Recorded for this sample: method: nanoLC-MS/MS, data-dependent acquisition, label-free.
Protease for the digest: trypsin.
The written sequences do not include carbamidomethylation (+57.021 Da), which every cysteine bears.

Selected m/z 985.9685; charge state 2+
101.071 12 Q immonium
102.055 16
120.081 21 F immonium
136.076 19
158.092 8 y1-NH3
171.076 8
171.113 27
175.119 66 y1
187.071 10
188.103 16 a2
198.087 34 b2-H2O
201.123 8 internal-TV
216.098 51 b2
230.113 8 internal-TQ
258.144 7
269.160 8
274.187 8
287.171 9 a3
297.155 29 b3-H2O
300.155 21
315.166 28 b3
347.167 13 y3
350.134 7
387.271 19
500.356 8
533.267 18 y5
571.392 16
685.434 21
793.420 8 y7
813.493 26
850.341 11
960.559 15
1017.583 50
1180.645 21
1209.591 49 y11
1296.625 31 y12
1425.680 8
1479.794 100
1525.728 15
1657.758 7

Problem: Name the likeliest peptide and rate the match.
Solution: NTVMTQSPTSMFISVGDR
Estimated confidence: 99%

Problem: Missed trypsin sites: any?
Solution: Zero missed sites.

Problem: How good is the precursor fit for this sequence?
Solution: The m/z should be 985.9692 in theory, so the error is -0.7 ppm.

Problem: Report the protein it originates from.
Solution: Ig-like domain-containing protein (AABR07060872.1, A0A8I6AAY0), residues 1 to 18.

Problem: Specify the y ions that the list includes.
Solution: y1, y3, y5, y7, y11 and y12.